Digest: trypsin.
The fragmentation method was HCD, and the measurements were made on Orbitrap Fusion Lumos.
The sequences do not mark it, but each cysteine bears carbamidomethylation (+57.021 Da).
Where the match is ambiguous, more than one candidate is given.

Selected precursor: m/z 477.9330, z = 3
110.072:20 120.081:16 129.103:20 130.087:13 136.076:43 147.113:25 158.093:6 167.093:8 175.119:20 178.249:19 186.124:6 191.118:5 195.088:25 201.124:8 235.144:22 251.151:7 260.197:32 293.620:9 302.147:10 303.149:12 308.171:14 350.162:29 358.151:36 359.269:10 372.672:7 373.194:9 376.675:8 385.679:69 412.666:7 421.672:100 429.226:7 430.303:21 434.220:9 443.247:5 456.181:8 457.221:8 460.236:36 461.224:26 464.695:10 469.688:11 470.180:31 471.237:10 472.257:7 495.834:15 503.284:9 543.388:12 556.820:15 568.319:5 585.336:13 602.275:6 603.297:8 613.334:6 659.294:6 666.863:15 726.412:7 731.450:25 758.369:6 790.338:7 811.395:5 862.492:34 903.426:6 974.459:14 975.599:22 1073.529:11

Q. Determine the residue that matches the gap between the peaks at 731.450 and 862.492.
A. Observed difference: 131.042. Matching residue: methionine (M). Residue mass: 131.040.

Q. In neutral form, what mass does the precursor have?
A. Applying (m/z − 1.00728) × 3 yields 1430.777 Da.

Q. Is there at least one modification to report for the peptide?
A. Negative.

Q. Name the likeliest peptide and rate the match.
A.
1) VYGHLMGMLAVLK (0.99)

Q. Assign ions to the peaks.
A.
| m/z | ion |
|---|---|
| 136.076 | Imm-Y |
| 358.151 | int YGH |
| 862.492 | y8 |
| 260.197 | y2 |
| 731.450 | y7 |
| 147.113 | y1 |
| 235.144 | a2 |
| 430.303 | y4 |
| 129.103 | y1-H2O |
| 110.072 | Imm-H |
| 556.820 | y10^2+ |
| 666.863 | y12^2+ |
| 308.171 | int GHL |
| 585.336 | y11^2+ |
| 130.087 | y1-NH3 |
| 543.388 | y5 |
| 1073.529 | b10 |
| 359.269 | y3 |
| 302.147 | b3-H2O |
| 471.237 | int YGHL |
| 373.194 | int GMLA |
| 457.221 | b4 |
| 472.257 | parent-NH3^3+ |
| 429.226 | a4 |
| 758.369 | b7 |

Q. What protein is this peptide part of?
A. Argininosuccinate lyase (argH, Q2RG68), residues 298 to 310; the same sequence is also encoded elsewhere (other genes: 1).

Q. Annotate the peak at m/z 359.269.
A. You are looking at y3 at m/z 359.269, which corresponds to the last 3 residues (VLK), charge 1+.

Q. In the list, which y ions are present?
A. y1, y2, y3, y4, y5, y7, y8, y10, y11 and y12.